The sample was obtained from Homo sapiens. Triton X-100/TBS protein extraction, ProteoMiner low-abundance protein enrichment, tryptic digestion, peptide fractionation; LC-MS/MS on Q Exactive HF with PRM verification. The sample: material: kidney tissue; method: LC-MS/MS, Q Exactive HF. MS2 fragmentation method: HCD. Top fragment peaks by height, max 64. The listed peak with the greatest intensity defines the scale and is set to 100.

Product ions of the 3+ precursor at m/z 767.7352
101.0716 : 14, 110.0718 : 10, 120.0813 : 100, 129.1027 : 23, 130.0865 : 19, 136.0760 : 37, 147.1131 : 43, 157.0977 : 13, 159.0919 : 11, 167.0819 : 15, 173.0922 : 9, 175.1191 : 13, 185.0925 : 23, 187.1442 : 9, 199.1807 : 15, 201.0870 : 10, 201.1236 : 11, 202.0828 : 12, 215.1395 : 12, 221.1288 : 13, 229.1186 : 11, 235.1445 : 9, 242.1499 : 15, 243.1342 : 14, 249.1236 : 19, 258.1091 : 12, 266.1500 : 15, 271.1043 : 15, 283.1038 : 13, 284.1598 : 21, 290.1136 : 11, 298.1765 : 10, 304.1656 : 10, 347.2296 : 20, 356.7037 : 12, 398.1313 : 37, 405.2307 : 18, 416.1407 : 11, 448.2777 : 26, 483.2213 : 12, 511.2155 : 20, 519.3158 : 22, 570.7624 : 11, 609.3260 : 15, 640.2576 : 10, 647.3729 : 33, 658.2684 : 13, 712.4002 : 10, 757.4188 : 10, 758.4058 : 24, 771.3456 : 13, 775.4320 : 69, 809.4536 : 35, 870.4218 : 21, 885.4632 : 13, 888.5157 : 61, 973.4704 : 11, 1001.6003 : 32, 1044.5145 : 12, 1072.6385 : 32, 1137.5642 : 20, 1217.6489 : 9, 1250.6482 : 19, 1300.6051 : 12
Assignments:
ion	m/z
immonium Q	101.07
y1-H2O	129.10
y1-NH3	130.09
y1	147.11
internal-AT	173.09
internal-TV	201.12
internal-SN	202.08
internal-IE-CO	215.14
internal-DI	229.12
internal-IQ	242.15
internal-IE	243.13
b3-H2O	283.10
y3	347.23
b4-H2O	398.13
b4	416.14
y4	448.28
b5-H2O	511.22
y5	519.32
b6-H2O	640.26
y6	647.37
b6	658.27
y7-H2O	757.42
y7-NH3	758.41
b7	771.35
y7	775.43
b8	870.42
y8	888.52
y9	1001.60
y10	1072.64
b13	1300.61
Possible peptides:
1. EGNDIELVSNSAALIQQATTVK (99%)
Monoisotopic mass: 2300.1860 Da
Precursor error: -1.0 ppm
Intensity explained: 53%
Backbone bonds with an ion: 13 of 21
Source protein: Large ribosomal subunit protein uL6 (RPL9, P32969)
Position in protein: 147-168
Precursor neutral mass: 2300.184 Da